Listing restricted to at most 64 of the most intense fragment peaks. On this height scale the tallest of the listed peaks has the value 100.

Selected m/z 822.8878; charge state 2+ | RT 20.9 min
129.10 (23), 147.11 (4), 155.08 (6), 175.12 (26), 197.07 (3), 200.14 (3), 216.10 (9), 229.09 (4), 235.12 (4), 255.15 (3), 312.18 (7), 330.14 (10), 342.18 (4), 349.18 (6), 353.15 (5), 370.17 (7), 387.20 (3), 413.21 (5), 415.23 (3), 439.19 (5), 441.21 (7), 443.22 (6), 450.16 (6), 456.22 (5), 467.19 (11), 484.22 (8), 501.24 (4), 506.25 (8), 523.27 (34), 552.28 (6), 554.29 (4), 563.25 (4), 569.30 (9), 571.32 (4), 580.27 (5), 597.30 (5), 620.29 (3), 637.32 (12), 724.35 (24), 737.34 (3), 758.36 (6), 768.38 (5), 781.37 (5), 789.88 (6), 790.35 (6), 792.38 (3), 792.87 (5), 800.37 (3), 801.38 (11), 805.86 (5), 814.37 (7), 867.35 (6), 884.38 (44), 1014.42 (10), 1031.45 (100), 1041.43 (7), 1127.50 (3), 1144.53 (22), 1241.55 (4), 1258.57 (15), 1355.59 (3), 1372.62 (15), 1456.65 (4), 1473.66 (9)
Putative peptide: (carb)-KTNNIFC(cam)SNPNHR [99%]
Modified residues: carbamylation on the N-terminus and carbamidomethylation on C7 | Calculated mass: 1643.7587 Da | Error: +1.4 ppm | Intensity explained: 69% | Bonds covered: 11 of 12 | Protein match: Protein PML (PML, P29590) | Residues: 183-195 | Protein's organism: Homo sapiens | Precursor neutral mass: 1643.761 Da
Labelled peaks:
y1 175.12
internal TN 216.10
internal NN 229.09
b2-H2O 255.15
y2 312.18
internal TNN 330.14
internal NNI 342.18
b3-NH3 370.17
b3 387.20
internal TNNI 443.22
b4-NH3 484.22
b4 501.24
y4-NH3 506.25
y4 523.27
b5-NH3 597.30
y5-NH3 620.29
y5 637.32
y6 724.35
y12²⁺ 737.34
precursor-NH3²⁺ 814.37
y7-NH3 867.35
y7 884.38
y8-NH3 1014.42
y8 1031.45
y9-NH3 1127.50
y9 1144.53
y10-NH3 1241.55
y10 1258.57
y11-NH3 1355.59
y11 1372.62
y12-NH3 1456.65
y12 1473.66

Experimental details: Sample organism: Homo sapiens. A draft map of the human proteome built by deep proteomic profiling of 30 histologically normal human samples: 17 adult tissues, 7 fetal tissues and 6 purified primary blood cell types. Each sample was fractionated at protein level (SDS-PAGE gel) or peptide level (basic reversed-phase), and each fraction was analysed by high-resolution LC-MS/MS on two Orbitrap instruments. Sample conditions: clinical group: histologically normal; time: adult; material: natural killer cells; extract: basic reversed-phase peptide fractionation; method: basic reversed-phase fractionation, LTQ Orbitrap Elite; fraction: 11. Digestion enzyme: trypsin. Frag. method: HCD.